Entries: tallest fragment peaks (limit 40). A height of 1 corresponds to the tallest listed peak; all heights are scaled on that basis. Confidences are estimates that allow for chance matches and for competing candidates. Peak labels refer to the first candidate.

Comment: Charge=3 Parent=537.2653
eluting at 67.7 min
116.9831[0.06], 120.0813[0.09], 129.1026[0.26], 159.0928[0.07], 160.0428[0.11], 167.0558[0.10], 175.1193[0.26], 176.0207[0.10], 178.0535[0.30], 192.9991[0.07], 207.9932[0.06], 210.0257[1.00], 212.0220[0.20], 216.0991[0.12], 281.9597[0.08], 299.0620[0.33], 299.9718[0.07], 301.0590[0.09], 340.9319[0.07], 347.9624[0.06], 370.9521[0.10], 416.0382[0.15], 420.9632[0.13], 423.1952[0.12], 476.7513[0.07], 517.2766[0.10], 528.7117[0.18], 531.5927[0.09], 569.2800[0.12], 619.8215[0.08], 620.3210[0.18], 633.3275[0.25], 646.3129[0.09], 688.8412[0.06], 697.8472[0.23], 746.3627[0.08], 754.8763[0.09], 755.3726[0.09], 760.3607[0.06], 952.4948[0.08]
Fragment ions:
mz,ion
175.1193,y1 +R
517.2766,y4 +LND
646.3129,y5 +E
569.2800,y9++
633.3275,y10++ +K
697.8472,y11++ +E
754.8763,y12++ +N
216.0991,b2 +TN
688.8412,y11-H2O++
746.3627,y12-NH3++
531.5927,prec-NH3+++
755.3726,y12++ isotope
Hits:
1) TNEKVELQELNDR with a sodium ion in place of a proton (+21.982 Da); the site is not settled: fairly confident
Observed mass: 1608.774 Da

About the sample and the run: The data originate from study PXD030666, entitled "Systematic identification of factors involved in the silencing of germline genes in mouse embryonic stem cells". Sample from Mus musculus. Recorded for this sample: material: embryonic stem cells; genotype: Usp7 knockout; treatment: anti-USP7 immunoprecipitation; extract: USP7 immunoprecipitate. Digested with trypsin. Recorded on Q Exactive Plus.